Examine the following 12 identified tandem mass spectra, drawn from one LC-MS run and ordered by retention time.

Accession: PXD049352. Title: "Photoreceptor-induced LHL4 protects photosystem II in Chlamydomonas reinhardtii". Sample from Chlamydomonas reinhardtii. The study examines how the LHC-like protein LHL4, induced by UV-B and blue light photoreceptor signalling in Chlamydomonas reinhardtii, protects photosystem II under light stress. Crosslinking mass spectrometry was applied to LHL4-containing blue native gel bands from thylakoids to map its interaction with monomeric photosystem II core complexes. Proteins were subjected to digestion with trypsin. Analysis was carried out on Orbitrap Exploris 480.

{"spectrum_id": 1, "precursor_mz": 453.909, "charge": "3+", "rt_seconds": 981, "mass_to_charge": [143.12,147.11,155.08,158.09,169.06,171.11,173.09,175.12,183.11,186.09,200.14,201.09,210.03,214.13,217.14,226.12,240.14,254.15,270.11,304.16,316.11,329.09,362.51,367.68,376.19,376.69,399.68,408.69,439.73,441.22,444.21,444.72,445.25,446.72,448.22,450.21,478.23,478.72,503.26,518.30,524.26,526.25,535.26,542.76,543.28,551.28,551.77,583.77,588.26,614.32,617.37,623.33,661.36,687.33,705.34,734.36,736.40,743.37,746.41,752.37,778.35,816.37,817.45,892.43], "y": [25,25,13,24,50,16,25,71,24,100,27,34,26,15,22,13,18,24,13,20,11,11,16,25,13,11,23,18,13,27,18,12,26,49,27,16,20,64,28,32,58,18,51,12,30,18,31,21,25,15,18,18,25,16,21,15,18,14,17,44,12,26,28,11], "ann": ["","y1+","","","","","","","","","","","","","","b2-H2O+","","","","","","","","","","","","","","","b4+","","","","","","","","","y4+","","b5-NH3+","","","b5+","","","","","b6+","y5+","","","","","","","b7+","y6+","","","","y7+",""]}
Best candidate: KDEAVAEVNKEK
Certainty: very likely
Explained intensity: 14% | Protein: Uncharacterized protein (CHLRE_02g075400v5, A0A2K3E051) | Location: 193-204 | Species: Chlamydomonas reinhardtii

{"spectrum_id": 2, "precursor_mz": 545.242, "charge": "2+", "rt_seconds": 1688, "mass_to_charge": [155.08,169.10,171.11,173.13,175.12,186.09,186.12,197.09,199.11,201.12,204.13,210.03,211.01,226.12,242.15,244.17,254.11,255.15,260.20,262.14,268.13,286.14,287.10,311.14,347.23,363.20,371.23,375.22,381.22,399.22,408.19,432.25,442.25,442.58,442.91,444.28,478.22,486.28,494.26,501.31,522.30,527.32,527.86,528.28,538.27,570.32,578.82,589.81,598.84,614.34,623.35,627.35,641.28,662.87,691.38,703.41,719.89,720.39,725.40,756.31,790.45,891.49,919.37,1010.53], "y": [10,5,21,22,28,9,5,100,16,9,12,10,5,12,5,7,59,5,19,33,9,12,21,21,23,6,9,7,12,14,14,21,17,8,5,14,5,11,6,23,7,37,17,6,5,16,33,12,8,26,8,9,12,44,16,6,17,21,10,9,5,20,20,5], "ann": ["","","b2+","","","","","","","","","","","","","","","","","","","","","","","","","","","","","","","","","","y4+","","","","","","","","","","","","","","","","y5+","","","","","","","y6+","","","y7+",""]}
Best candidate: AVYDYSDEK
Certainty: very likely
Explained intensity: 6% | Protein: YdbS-like PH domain-containing protein (CHLRE_08g358540v5, A0A2K3DG80) | Location: 89-97 | Species: Chlamydomonas reinhardtii

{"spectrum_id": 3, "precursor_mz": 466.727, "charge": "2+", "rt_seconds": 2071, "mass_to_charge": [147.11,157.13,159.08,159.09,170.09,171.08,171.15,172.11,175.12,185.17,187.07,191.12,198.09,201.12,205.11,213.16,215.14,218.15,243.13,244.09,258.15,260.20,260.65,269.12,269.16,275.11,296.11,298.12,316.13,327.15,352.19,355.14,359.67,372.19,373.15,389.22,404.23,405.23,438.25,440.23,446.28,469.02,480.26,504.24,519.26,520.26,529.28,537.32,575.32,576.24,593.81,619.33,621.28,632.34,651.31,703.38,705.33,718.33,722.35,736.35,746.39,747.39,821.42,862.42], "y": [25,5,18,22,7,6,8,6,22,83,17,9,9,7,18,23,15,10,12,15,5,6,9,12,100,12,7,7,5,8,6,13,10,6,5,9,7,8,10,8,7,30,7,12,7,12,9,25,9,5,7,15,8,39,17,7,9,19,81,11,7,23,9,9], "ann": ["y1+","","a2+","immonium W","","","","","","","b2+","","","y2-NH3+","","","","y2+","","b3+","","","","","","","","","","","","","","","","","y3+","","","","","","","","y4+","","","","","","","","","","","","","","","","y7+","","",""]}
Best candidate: ADGAVDWAK
Certainty: very likely
Explained intensity: 14%

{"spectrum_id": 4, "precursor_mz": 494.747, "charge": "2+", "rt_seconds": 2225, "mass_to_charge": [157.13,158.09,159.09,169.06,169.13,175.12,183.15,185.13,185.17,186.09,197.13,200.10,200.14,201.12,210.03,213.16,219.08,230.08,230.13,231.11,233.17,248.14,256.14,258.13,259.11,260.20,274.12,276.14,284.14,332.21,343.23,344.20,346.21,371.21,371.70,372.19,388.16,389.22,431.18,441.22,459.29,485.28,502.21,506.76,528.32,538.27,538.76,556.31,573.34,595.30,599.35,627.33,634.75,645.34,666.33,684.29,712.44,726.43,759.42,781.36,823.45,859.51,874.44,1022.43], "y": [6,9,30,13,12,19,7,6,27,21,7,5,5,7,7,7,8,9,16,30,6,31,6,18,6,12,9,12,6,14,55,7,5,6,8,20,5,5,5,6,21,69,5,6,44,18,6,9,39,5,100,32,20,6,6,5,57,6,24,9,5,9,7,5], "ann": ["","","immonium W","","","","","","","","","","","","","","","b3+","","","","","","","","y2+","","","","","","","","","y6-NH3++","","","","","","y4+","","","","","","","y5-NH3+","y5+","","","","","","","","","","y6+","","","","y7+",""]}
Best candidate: GGDWNAQLK
Certainty: near certain
Explained intensity: 16% | Protein: Uncharacterized protein (CHLRE_10g424450v5, A8ICB0) | Location: 183-191 | Species: Chlamydomonas reinhardtii
Probable co-eluting peptide: QFIAGQPVK/2 at m/z 494.29, with b2+ 276.14, y3+ 343.23, b3+ 389.22, y5+ 528.32, y6+ 599.35, b6+ 645.34, y7+ 712.44, y8+ 859.51

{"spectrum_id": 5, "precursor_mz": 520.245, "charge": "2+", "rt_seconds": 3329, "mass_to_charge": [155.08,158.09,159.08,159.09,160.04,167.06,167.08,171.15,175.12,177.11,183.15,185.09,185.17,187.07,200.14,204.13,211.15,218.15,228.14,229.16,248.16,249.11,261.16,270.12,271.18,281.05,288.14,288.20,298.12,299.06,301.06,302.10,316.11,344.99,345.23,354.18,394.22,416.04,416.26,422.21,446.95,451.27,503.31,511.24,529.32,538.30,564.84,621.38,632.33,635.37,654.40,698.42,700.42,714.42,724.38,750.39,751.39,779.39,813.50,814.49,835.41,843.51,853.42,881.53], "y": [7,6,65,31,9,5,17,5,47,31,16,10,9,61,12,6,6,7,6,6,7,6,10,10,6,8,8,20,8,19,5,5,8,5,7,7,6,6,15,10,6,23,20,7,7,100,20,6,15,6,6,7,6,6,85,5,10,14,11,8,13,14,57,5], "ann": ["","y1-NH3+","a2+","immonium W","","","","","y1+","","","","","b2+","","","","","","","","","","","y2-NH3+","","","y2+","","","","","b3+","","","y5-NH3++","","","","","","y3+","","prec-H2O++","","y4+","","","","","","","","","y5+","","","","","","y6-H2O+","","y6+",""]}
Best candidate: GEEWSYLR
Certainty: near certain
Explained intensity: 54%

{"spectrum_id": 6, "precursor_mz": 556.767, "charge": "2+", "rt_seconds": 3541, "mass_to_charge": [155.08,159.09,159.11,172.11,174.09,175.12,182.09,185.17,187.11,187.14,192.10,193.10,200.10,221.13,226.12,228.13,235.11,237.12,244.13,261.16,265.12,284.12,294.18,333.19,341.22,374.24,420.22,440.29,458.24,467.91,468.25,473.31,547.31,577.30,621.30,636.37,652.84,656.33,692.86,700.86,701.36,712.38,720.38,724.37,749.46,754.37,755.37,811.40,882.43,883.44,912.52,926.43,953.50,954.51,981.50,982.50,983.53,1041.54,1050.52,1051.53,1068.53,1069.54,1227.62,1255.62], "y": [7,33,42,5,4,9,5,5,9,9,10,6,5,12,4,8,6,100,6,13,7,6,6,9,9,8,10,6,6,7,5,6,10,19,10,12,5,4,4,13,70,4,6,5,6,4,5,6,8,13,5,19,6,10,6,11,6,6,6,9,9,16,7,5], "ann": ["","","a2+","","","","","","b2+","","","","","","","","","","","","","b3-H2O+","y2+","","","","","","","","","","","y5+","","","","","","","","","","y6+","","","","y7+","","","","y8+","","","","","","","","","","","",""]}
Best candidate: SVDSFPADFK
Certainty: near certain
Explained intensity: 16% | Protein: Uncharacterized protein (CHLRE_03g177350v5, A8IDT3) | Location: 113-122 | Species: Chlamydomonas reinhardtii
Probable co-eluting peptide: QAYLYVINK/2 at m/z 556.31, with b2+ 200.10, y2+ 261.16, y3+ 374.24, y4+ 473.31, y5+ 636.37, y6+ 749.46, y7+ 912.52

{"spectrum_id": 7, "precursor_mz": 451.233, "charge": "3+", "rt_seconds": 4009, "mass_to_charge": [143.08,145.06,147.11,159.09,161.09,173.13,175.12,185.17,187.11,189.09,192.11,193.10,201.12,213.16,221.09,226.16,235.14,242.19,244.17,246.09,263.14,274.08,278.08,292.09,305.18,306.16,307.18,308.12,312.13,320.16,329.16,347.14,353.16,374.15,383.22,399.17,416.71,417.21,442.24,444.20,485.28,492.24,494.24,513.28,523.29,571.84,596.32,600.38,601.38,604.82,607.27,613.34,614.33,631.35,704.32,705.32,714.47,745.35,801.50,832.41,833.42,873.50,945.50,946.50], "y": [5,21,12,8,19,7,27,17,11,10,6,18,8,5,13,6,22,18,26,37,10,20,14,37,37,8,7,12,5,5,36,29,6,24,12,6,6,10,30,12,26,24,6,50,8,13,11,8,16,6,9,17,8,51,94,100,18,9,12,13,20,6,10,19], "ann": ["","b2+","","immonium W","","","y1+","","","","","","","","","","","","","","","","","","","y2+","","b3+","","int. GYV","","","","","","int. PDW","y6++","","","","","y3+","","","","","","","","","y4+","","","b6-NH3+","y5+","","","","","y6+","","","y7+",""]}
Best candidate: SGYVLKPDWMR
Certainty: near certain
Explained intensity: 25% | Protein: Phosphoinositide phospholipase C (plc, I6PEB9) | Location: 336-346 | Species: Chlamydomonas reinhardtii

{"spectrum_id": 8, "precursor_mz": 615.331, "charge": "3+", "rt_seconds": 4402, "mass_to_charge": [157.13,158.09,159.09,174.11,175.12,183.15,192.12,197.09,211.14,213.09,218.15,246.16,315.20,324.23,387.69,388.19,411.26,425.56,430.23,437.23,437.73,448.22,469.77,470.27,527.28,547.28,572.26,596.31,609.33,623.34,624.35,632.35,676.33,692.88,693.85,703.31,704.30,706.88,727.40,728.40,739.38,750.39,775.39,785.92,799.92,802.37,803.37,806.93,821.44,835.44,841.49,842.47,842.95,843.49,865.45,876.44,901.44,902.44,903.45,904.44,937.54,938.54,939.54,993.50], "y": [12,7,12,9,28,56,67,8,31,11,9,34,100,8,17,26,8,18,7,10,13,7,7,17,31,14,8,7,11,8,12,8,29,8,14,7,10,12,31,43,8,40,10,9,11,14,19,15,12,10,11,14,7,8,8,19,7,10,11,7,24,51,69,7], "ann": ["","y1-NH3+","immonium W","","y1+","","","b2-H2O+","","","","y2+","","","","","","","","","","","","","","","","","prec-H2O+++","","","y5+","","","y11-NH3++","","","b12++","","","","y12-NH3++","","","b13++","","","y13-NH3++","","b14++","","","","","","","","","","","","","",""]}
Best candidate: [+42.0106]-TAILERRENSSLWAR
Certainty: very likely
Explained intensity: 18% | Protein: Photosystem II protein D1 (psbA, P07753) | Location: 2-16 | Species: Chlamydomonas reinhardtii

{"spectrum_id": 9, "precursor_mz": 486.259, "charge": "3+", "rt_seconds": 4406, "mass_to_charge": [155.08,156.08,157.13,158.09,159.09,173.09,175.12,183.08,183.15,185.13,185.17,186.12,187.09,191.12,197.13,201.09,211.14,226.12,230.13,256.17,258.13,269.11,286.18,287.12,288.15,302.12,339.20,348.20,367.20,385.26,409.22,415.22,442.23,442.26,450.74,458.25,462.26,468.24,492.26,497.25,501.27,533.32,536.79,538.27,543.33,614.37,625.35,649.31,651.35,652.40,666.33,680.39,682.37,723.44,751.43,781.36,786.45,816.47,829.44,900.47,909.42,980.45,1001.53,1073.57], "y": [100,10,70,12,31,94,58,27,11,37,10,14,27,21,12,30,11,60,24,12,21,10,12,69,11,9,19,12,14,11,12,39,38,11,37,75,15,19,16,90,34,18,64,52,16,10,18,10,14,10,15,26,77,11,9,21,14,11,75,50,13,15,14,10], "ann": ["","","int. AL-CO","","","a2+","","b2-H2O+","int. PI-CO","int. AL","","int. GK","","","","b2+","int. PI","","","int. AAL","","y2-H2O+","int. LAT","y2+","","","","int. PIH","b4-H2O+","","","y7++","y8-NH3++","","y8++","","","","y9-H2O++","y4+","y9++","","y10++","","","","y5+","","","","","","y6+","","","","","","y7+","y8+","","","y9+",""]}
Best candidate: EAALATAFGKPIHM
Certainty: near certain
Explained intensity: 54% | Protein: Dihydrolipoyl dehydrogenase (CHLRE_18g749847v5, A8J1T4) | Location: 489-502 | Species: Chlamydomonas reinhardtii
Probable co-eluting peptide: AWM[+15.9949]AAQDQPHER/3 at m/z 485.89, with y1+ 175.12, b2+ 258.13, y4+ 538.27, y5+ 666.33, y6+ 781.36, y7+ 909.42, y8+ 980.45

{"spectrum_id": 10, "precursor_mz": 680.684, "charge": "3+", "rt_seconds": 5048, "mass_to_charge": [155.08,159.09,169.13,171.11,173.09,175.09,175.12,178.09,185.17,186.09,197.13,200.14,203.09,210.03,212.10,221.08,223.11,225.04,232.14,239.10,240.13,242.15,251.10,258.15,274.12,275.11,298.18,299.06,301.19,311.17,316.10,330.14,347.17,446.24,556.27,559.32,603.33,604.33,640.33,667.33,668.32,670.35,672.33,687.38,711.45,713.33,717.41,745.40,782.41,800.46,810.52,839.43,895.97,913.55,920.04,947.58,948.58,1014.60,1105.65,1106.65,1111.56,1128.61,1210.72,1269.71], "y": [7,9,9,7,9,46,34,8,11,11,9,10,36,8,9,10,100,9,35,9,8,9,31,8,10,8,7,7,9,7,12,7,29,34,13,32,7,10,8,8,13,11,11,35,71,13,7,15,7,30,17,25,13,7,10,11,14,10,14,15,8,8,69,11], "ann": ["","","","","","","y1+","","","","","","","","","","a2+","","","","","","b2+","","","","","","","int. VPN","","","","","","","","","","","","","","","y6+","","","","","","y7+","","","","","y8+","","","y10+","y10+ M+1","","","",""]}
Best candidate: SYIGMGYYGTHVPNVILR
Certainty: very likely
Explained intensity: 27% | Protein: Glycine cleavage system P protein (CHLRE_12g534800v5, A8IVM9) | Location: 152-169 | Species: Chlamydomonas reinhardtii

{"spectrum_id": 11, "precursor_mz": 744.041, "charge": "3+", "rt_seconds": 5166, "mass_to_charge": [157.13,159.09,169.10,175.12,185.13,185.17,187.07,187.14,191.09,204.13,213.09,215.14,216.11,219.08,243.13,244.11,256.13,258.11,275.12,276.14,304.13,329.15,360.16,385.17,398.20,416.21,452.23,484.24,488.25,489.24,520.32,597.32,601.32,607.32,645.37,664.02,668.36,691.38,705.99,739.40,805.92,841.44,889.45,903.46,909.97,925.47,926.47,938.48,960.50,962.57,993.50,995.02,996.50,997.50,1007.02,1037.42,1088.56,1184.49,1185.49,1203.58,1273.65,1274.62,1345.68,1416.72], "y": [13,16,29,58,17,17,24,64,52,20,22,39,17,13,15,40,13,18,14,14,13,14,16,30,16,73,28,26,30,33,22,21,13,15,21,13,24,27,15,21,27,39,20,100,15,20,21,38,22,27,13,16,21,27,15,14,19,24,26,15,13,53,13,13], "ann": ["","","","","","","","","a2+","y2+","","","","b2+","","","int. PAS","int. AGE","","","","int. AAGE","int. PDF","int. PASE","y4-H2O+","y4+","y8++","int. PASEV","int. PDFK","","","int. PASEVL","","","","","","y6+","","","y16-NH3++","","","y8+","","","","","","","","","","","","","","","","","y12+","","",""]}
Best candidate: SMPASEVLAAGEALPDFKPDGK
Certainty: very likely
Explained intensity: 34% | Protein: Uncharacterized protein (CHLRE_12g490500v5, A8ILP2) | Location: 166-187 | Species: Chlamydomonas reinhardtii

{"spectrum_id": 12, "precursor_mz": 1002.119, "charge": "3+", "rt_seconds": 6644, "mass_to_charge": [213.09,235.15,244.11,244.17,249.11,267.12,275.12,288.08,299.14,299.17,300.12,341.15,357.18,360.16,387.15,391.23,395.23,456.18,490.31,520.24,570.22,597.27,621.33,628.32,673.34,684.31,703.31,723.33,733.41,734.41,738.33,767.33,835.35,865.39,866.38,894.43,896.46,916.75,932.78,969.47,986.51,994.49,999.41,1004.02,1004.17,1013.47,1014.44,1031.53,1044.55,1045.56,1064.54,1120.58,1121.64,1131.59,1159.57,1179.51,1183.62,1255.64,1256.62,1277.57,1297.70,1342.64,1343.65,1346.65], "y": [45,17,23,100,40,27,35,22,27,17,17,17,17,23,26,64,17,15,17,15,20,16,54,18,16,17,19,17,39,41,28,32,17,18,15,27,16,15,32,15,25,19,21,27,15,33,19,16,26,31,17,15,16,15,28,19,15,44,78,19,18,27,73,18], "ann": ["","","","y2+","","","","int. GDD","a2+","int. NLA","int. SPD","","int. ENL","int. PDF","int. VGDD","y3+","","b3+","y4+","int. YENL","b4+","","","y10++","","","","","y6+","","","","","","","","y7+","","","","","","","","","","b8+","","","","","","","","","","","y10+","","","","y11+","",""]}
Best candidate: YYENLAEMYVGDDVSPDFYGWVFPK
Certainty: very likely
Explained intensity: 32% | Protein: Geranylgeranyl diphosphate reductase, chloroplastic (CHLRE_01g050950v5, A8HNE8) | Location: 268-292 | Species: Chlamydomonas reinhardtii